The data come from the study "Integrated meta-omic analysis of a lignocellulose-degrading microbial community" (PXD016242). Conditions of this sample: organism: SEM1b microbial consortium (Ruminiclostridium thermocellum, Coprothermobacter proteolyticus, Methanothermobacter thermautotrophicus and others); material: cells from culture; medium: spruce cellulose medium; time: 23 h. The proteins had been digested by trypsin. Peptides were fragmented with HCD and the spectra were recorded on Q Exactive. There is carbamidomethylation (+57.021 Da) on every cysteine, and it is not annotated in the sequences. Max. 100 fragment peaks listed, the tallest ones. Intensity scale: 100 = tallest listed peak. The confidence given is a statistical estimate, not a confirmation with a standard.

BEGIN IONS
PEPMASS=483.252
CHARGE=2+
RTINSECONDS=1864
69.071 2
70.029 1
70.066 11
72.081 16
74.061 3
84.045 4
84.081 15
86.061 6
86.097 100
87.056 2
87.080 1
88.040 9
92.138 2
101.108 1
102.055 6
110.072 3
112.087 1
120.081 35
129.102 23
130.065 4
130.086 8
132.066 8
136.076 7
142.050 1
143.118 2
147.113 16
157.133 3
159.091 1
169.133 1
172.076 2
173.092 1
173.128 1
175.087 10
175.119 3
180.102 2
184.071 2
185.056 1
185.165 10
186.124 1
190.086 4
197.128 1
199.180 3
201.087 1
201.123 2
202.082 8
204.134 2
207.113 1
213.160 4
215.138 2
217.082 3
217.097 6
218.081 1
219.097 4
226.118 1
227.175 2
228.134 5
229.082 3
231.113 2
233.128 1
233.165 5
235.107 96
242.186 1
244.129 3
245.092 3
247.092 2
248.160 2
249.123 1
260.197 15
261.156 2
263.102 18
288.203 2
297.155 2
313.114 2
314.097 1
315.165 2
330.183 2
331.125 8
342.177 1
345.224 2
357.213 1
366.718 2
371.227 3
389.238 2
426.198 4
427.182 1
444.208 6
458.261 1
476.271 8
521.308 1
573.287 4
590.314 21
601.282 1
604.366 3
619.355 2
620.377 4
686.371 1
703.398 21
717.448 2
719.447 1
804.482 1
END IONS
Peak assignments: y1 147.113; y2 260.197; y3 389.238; y4 476.271; y5 590.314; y6 703.398; b2 263.102; y1-H2O 129.102; y1-NH3 130.086; y2-H2O 242.186; y3-H2O 371.227; y4-H2O 458.261; y5-NH3 573.287; y6-NH3 686.371; b2-H2O 245.092; a1 88.040; a2 235.107; int NS-H2O 184.071; int NS 202.082; int SE 217.082; int IN 228.134; int INS-H2O 297.155; int NSE-H2O 313.114; int INS 315.165; int NSE 331.125; int INSE 444.208; imm(E-H2O) 84.045; imm(K-NH3) 84.081; imm(L/I) 86.097; imm(N) 87.056; imm(K) 101.108; imm(E) 102.055; imm(F) 120.081
Proposed sequence: DFINSELK
Chance of being right: 0.99
Matched intensity: 70% | Bonds covered: 6 of 7 | Protein match: PpiC-type peptidyl-prolyl cis-trans isomerase (Cthe_0555, A3DCW2) | Position in protein: 169-176 | Neutral mass: 964.489 Da